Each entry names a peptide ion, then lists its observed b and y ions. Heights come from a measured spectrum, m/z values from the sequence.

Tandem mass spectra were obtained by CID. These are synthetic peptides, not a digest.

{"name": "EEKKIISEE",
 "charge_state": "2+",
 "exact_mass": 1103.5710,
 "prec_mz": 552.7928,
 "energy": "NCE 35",
 "mz_values": [423.75, 479.27, 488.27, 364.14, 477.22],
 "intensity_values": [10000, 6665, 6665, 3333, 3333],
 "ann": ["y7 2+", "b8 2+", "y8 2+", "y3", "y4"]}

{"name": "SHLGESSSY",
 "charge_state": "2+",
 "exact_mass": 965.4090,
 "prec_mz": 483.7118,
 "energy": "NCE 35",
 "mz_values": [785.34, 182.08, 698.31, 269.11, 524.25, 393.17, 443.18, 611.28, 356.15, 225.10, 338.18, 742.33, 395.20, 629.24, 440.20, 572.22],
 "intensity_values": [10000, 6602, 5200, 5000, 3501, 2700, 2600, 1899, 900, 700, 700, 500, 400, 400, 200, 200],
 "ann": ["b8", "y1", "b7", "y2", "b5", "b8 2+", "y4", "b6", "y3", "b2", "b3", "y7", "b4", "y6", "y8 2+", "y5"]}

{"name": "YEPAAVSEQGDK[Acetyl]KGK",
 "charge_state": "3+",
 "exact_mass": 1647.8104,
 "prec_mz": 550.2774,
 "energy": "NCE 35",
 "mz_values": [678.86, 293.11, 594.81],
 "intensity_values": [10000, 1500, 100],
 "ann": ["y13 2+", "b2", "y11 2+"]}

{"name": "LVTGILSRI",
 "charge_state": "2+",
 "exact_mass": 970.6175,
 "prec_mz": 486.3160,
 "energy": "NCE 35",
 "mz_values": [420.77, 759.47, 375.24, 840.53, 380.24, 429.77, 213.16, 597.40, 658.42, 371.23, 288.20, 314.21, 684.43, 601.40, 329.72, 858.54, 301.21],
 "intensity_values": [10000, 5498, 3101, 2800, 2200, 1899, 1700, 1700, 1300, 1000, 900, 800, 600, 500, 300, 200, 100],
 "ann": ["b8 2+", "y7", "y3", "b8", "y7 2+", "y8 2+", "b2", "b6", "y6", "b4", "y2", "b3", "b7", "y5", "y6 2+", "y8", "y5 2+"]}

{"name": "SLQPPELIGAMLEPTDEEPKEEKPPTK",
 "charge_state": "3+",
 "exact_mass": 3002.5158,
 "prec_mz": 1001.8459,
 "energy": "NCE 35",
 "mz_values": [1338.18, 1063.52, 935.52, 1120.06, 1289.65, 812.91, 877.43, 878.50, 1176.60, 933.97, 1330.16],
 "intensity_values": [10000, 3142, 2286, 1143, 1143, 857, 571, 571, 571, 286, 286],
 "ann": ["y24 2+", "y19 2+", "b9", "y20 2+", "y23 2+", "y14 2+", "y15 2+", "b8", "y21 2+", "y16 2+", "b24 2+"]}

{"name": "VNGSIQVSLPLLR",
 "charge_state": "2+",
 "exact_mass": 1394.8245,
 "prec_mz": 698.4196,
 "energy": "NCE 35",
 "mz_values": [925.58, 498.34, 797.52, 611.42, 898.50, 599.31, 591.86, 648.89, 471.26, 1182.72, 1221.72, 288.20, 463.30, 1038.67, 1125.70, 358.17, 519.84, 271.14, 401.29, 563.35, 785.42, 1108.64, 995.55],
 "intensity_values": [10000, 7979, 4363, 2659, 2446, 1595, 1170, 1064, 958, 851, 851, 532, 532, 532, 425, 319, 319, 213, 213, 213, 213, 213, 106],
 "ann": ["y8", "y4", "y7", "y5", "b9", "b6", "y11 2+", "y12 2+", "b5", "y11", "b12", "y2", "y8 2+", "y9", "y10", "b4", "y9 2+", "b3", "y3", "y10 2+", "b8", "b11", "b10"]}

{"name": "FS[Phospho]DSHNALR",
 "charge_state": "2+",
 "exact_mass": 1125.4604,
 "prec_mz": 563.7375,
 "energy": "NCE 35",
 "mz_values": [406.70, 349.19, 473.28, 697.37, 490.20, 359.24, 175.12, 952.36, 288.20, 812.40, 430.10, 610.34, 517.13, 839.27, 315.07, 654.19, 768.23, 305.67, 476.68, 327.60, 420.14, 979.40, 384.62],
 "intensity_values": [10000, 7402, 6602, 6602, 3899, 3701, 3601, 3601, 3101, 2800, 2400, 2400, 2000, 1801, 1100, 1100, 1100, 1000, 1000, 700, 700, 600, 300],
 "ann": ["y7 2+", "y6 2+", "y4", "y6", "y8 2+", "y3", "y1", "b8", "y2", "y7", "b3", "y5", "b4", "b7", "b2", "b5", "b6", "y5 2+", "b8 2+", "b5 2+", "b7 2+", "y8", "b6 2+"]}

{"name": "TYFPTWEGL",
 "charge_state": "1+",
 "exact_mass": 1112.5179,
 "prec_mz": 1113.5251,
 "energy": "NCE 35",
 "mz_values": [702.35, 849.41, 796.37, 925.41, 504.25, 982.43, 412.19, 509.24, 610.29, 1012.48],
 "intensity_values": [10000, 5400, 3401, 3301, 700, 600, 200, 100, 100, 100],
 "ann": ["y6", "y7", "b6", "b7", "y4", "b8", "b3", "b4", "b5", "y8"]}

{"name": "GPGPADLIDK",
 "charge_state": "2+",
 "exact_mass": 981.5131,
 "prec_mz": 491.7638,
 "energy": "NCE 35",
 "mz_values": [414.73, 828.45, 771.42, 463.25, 386.22, 262.14, 674.37, 155.08, 212.10, 603.33, 375.22, 721.39, 836.41, 380.19, 147.11],
 "intensity_values": [10000, 8389, 4517, 4194, 3547, 2581, 1936, 1613, 1613, 1613, 1290, 1290, 1290, 968, 323],
 "ann": ["y8 2+", "y8", "y7", "y9 2+", "y7 2+", "y2", "y6", "b2", "b3", "y5", "y3", "b8", "b9", "b5", "y1"]}

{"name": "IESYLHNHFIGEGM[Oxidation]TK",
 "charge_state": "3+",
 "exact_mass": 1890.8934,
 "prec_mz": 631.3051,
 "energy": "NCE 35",
 "mz_values": [825.39, 571.27, 889.91, 751.37, 638.28, 497.74, 575.27, 700.34, 243.13, 643.80, 898.43, 994.47, 781.87, 452.22, 720.85, 743.37, 449.72, 493.23, 581.26, 749.36, 330.17, 376.19, 518.25, 606.31, 656.33, 873.40, 1035.49],
 "intensity_values": [10000, 2200, 2100, 1801, 1300, 1000, 800, 800, 700, 700, 600, 500, 400, 300, 300, 300, 200, 200, 200, 200, 100, 100, 100, 100, 100, 100, 100],
 "ann": ["y14 2+", "b9 2+", "y15 2+", "y7", "y6", "b8 2+", "y10 2+", "y12 2+", "b2", "y11 2+", "y8", "b8", "y13 2+", "y4", "b12 2+", "b6", "y8 2+", "b4", "y5", "b13 2+", "b3", "y7 2+", "y9 2+", "b5", "b11 2+", "b15 2+", "y9"]}

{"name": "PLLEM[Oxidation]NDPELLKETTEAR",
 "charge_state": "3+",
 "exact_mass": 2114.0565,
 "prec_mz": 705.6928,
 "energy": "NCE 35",
 "mz_values": [643.85, 829.38, 831.90, 952.97, 896.43, 530.80, 577.29, 834.43, 246.16, 758.39, 417.72, 1055.47, 926.43, 453.27, 935.46, 870.94, 947.52, 600.31, 1009.51, 1168.56, 1286.70, 211.14, 324.23, 474.26, 476.25, 595.32, 820.42, 1281.64, 769.89, 714.35, 970.98, 1060.60, 375.20, 353.67, 706.34],
 "intensity_values": [10000, 6602, 5298, 3601, 3501, 2500, 2300, 2200, 2000, 1801, 1600, 1400, 1300, 1200, 1200, 1100, 1100, 1000, 1000, 800, 800, 700, 700, 700, 700, 700, 700, 700, 600, 400, 400, 400, 300, 200, 200],
 "ann": ["y11 2+", "b7", "y14 2+", "y16 2+", "y15 2+", "y9 2+", "y5", "y7", "y2", "y13 2+", "y7 2+", "b9", "b8", "b4", "b16 2+", "b15 2+", "y8", "b5", "y17 2+", "b10", "y11", "b2", "b3", "y8 2+", "y4", "y10 2+", "b14 2+", "b11", "b13 2+", "b6", "b17 2+", "y9", "y3", "y6 2+", "y6"]}

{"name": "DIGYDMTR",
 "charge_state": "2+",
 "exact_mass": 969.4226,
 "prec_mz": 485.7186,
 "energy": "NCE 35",
 "mz_values": [742.32, 229.12, 522.23, 449.20, 685.30, 428.21, 286.14, 407.21, 564.23, 175.12, 276.17, 695.27],
 "intensity_values": [10000, 2400, 1400, 800, 700, 500, 400, 200, 200, 100, 100, 100],
 "ann": ["y6", "b2", "y4", "b4", "y5", "y7 2+", "b3", "y3", "b5", "y1", "y2", "b6"]}

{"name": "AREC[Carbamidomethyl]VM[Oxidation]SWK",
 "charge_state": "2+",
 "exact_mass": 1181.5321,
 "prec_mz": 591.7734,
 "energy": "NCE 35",
 "mz_values": [1036.43, 850.35, 763.32, 420.22, 616.29, 333.19, 955.40],
 "intensity_values": [10000, 7998, 6001, 3999, 3999, 2000, 2000],
 "ann": ["b8", "b7", "b6", "y3", "b5", "y2", "y7"]}